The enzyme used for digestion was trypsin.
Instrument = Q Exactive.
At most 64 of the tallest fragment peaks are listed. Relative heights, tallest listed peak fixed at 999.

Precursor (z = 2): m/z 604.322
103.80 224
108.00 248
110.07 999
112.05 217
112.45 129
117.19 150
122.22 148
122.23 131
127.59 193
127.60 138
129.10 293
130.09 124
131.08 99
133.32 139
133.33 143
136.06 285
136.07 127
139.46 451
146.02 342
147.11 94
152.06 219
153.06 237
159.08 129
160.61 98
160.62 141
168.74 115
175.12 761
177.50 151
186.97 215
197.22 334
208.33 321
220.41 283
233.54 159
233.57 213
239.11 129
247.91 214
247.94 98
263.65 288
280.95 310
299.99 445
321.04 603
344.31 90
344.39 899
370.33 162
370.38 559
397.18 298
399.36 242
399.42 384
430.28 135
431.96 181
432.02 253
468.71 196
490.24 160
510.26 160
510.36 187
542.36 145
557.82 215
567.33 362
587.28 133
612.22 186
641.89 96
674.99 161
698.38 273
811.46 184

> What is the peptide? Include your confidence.
SATHLMHAALR
Posterior probability: 0.99

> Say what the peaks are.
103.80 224 n/a
108.00 248 n/a
110.07 999 Imm-H
112.05 217 n/a
112.45 129 n/a
117.19 150 n/a
122.22 148 n/a
122.23 131 n/a
127.59 193 n/a
127.60 138 n/a
129.10 293 n/a
130.09 124 n/a
131.08 99 a2
133.32 139 n/a
133.33 143 n/a
136.06 285 n/a
136.07 127 n/a
139.46 451 n/a
146.02 342 n/a
147.11 94 n/a
152.06 219 n/a
153.06 237 n/a
159.08 129 b2
160.61 98 n/a
160.62 141 n/a
168.74 115 n/a
175.12 761 y1
177.50 151 n/a
186.97 215 n/a
197.22 334 n/a
208.33 321 n/a
220.41 283 n/a
233.54 159 n/a
233.57 213 n/a
239.11 129 n/a
247.91 214 n/a
247.94 98 n/a
263.65 288 n/a
280.95 310 n/a
299.99 445 n/a
321.04 603 n/a
344.31 90 n/a
344.39 899 n/a
370.33 162 n/a
370.38 559 n/a
397.18 298 b4
399.36 242 n/a
399.42 384 n/a
430.28 135 y4
431.96 181 n/a
432.02 253 n/a
468.71 196 n/a
490.24 160 n/a
510.26 160 b5
510.36 187 n/a
542.36 145 n/a
557.82 215 n/a
567.33 362 y5
587.28 133 n/a
612.22 186 n/a
641.89 96 n/a
674.99 161 n/a
698.38 273 y6
811.46 184 y7

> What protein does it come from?
Alanine--tRNA ligase (alaS, Q8X3W8, Escherichia coli), residues 565 to 575.

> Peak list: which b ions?
b2, b4 and b5.

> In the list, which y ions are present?
y1, y4, y5, y6 and y7.

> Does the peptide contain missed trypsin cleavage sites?
None.